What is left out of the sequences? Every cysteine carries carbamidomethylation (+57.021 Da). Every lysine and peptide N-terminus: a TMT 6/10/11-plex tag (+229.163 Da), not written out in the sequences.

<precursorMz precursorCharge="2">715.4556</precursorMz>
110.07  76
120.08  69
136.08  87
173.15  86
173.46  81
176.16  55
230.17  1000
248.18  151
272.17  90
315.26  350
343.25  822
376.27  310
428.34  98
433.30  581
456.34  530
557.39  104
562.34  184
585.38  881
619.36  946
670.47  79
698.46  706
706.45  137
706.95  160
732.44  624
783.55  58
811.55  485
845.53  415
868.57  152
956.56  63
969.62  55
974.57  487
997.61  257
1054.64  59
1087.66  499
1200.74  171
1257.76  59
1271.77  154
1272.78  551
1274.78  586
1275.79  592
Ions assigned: {"y_1": 376.27, "y_2": 433.30, "y_3": 562.34, "y_4": 619.36, "y_5": 732.44, "y_6": 845.53, "y_7": 974.57, "y_8": 1087.66, "b_1": 343.25, "b_2": 456.34, "b_3": 585.38, "b_4": 698.46, "b_5": 811.55, "b_6": 868.57, "b_7": 997.61, "b_8": 1054.64, "y_7-H2O": 956.56, "a_1": 315.26, "a_2": 428.34, "a_3": 557.39, "a_4": 670.47, "a_5": 783.55, "a_7": 969.62, "parent-H2O++": 706.45, "tag ion": 230.17, "parent-H2O++ isotope": 706.95}
Likeliest peptide: LIELLGEGK
Match confidence: 99%
Modified residues: only the fixed ones
Formula: C60[13C]8H118N12[15N]2O18
Mass error: +0.6 ppm
Intensity explained: 78%
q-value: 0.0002
From protein: Mitochondrial import inner membrane translocase subunit Tim21 (CTHT_0038810, G0S3T8)
Taxon: Chaetomium thermophilum
Measured neutral mass: 1428.897 Da
Residues whose order the peaks leave open: none

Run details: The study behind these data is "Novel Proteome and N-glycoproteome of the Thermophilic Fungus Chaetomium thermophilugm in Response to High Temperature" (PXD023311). The sample material stems from Thermochaetoides thermophila. Recorded for this sample: strain: CGMCC 3.17990; material: mycelium; medium: CCM medium; time: 3 days growth; temperature: 30, 50 and 55 °C mixed in one TMT set; fraction: 9. Protease: trypsin. Measured on Q Exactive Plus (HCD).